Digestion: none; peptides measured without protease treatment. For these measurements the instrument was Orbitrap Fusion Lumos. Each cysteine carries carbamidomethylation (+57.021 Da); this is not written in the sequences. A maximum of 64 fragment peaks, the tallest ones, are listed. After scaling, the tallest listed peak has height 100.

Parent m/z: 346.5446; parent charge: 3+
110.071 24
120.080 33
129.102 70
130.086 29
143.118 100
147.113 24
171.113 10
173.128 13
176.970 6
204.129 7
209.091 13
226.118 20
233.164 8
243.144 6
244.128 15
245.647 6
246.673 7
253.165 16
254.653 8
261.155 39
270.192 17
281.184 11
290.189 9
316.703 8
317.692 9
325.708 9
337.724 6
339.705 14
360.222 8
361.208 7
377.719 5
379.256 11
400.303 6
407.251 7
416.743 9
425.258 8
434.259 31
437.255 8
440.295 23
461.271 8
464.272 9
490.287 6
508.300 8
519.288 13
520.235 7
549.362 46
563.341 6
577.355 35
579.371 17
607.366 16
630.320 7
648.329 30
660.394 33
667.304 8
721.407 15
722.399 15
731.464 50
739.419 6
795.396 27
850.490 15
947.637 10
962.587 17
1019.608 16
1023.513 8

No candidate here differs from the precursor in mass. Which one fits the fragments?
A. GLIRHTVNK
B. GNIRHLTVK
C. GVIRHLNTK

Answer: A
b and y ions with a match: 10 for A, 1 for B and 2 for C.

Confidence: very strong, 99%
Peak labels: 110.071 -> imm(H); 129.102 -> y(1)-18; 130.086 -> y(1)-17; 143.118 -> a(2); 147.113 -> y(1); 171.113 -> b(2); 243.144 -> y(2)-18; 244.128 -> y(2)-17; 261.155 -> y(2); 270.192 -> int(IR); 339.705 -> b(6)(2+); 360.222 -> y(3); 377.719 -> y(6)(2+); 407.251 -> int(IRH); 425.258 -> y(7)-18(2+); 434.259 -> y(7)(2+); 437.255 -> b(8)-18(2+); 440.295 -> b(4); 461.271 -> y(4); 508.300 -> int(IRHT); 549.362 -> a(5); 577.355 -> b(5); 660.394 -> b(6)-18; 850.490 -> y(7)-17; 962.587 -> y(8)-18